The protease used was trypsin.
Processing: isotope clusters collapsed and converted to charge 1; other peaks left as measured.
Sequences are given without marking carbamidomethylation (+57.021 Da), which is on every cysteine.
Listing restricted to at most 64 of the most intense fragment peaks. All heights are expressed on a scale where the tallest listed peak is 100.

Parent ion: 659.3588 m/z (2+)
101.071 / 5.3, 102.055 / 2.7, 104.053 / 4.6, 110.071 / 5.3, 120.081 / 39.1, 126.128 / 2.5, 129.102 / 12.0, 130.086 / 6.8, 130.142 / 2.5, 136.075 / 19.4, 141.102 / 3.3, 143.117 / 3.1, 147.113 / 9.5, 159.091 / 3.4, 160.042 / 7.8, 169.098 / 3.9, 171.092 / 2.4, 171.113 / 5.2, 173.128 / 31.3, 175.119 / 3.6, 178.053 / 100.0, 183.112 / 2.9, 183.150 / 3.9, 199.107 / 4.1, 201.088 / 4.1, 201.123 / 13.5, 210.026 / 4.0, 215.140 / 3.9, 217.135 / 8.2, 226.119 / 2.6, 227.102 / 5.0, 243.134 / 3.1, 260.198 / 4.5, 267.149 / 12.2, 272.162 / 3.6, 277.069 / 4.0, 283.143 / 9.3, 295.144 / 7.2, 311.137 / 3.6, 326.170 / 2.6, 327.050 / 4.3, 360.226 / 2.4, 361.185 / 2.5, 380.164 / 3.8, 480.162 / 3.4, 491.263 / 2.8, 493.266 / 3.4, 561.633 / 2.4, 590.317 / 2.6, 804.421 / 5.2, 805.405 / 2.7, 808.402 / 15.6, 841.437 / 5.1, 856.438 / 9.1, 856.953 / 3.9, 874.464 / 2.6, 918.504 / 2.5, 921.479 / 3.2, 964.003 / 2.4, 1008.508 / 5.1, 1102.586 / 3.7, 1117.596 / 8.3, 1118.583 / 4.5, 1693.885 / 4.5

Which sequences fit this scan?
  TVAEIEALMAAAK (99%)

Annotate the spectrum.
173.128  a2+
201.123  b2+
129.102  y1-H2O+
147.113  y1+
1117.596  y11+
130.086  y1-NH3+
804.421  y8+
104.053  M immonium
272.162  b3+
183.112  b2-H2O+
491.263  y5+
102.055  E immonium
360.226  y4+

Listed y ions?
y1, y4, y5, y8 and y11.

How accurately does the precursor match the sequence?
Compared with the calculated m/z (659.3578), the error amounts to +1.6 ppm.

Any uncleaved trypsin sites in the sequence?
No missed sites.